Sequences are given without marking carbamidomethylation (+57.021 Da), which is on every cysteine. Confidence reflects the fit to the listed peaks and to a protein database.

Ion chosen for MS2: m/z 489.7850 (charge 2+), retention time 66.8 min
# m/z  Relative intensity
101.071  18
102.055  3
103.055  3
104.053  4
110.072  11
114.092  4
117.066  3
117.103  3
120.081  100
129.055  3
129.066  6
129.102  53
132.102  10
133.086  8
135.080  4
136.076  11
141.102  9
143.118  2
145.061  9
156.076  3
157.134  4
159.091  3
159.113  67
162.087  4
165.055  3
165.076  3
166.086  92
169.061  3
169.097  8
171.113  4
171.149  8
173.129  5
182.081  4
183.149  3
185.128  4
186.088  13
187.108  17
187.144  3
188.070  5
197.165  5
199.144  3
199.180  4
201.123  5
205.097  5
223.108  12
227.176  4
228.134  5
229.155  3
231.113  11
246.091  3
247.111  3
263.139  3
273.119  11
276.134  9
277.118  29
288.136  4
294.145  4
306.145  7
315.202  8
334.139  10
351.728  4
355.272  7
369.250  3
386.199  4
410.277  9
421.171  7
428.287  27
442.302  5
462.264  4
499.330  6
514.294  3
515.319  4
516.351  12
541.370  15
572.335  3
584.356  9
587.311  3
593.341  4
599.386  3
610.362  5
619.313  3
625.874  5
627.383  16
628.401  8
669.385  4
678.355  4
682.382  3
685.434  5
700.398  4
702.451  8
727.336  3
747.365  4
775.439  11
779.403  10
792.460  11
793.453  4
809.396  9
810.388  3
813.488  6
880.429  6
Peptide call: SVKIISGQF 99%
Mods: none
Precursor mass error: +0.9 ppm
Matched intensity: 56%
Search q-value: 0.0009
Neutral mass: 977.555 Da
Ions assigned: immonium Q at 101.071, int(SG-CO) at 117.066, immonium F at 120.081, int(SG) at 145.061, a2 at 159.113, y1 at 166.086, b2-H2O at 169.097, int(IS-CO) at 173.129, int(GQ) at 186.088, b2 at 187.108, int(II-CO) at 199.180, int(IS) at 201.123, int(II) at 227.176, int(SGQ) at 273.119, y2-H2O at 276.134, y2-NH3 at 277.118, y2 at 294.145, b3 at 315.202, y3-NH3 at 334.139, int(KII) at 355.272, b4-H2O at 410.277, y4-NH3 at 421.171, b4 at 428.287, int(KIIS) at 442.302, b5 at 541.370, b6 at 628.401, y7-NH3 at 775.439, y7 at 792.460, b8 at 813.488

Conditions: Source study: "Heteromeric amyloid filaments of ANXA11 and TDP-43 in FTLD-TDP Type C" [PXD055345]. Species sampled: Homo sapiens. Sample details: material: prefrontal cortex, sarkosyl-insoluble filament extract; clinical group: FTLD-TDP type C; extract: sarkosyl-insoluble, chymotrypsin digest; fraction: 3. The digesting enzyme was chymotrypsin. Acquisition details: instrument Q Exactive Plus, fragmentation HCD.